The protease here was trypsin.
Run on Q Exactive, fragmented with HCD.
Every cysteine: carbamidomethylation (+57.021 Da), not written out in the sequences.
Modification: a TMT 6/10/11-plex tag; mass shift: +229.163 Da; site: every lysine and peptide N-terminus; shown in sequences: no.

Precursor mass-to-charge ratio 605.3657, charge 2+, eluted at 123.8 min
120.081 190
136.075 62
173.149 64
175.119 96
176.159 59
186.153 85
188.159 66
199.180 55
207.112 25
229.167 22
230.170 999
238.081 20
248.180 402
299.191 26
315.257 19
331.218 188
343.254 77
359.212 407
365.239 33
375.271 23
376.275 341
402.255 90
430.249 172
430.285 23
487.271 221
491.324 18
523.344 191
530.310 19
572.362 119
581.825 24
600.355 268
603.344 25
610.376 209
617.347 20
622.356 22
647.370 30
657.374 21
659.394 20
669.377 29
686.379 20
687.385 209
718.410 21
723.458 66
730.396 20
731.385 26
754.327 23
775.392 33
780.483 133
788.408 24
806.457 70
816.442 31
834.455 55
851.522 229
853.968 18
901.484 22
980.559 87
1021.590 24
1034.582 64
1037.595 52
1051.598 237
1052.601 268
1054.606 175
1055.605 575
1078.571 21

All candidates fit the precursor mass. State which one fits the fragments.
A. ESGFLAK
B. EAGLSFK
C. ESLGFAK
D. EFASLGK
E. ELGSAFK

B (EAGLSFK). Matched ions (b and y): 4 for A, 12 for B, 4 for C, 4 for D and 6 for E.

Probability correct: 99%
Annotated peaks:
* 376.275 = y1 +K
* 523.344 = y2 +F
* 610.376 = y3 +S
* 723.458 = y4 +L
* 780.483 = y5 +G
* 851.522 = y6 +A
* 359.212 = b1 +E
* 430.249 = b2 +A
* 487.271 = b3 +G
* 600.355 = b4 +L
* 687.385 = b5 +S
* 834.455 = b6 +F
* 669.377 = b5-H2O
* 816.442 = b6-H2O
* 331.218 = a1
* 402.255 = a2
* 572.362 = a4
* 659.394 = a5
* 806.457 = a6
* 120.081 = imm(F)
* 230.170 = cleaved tag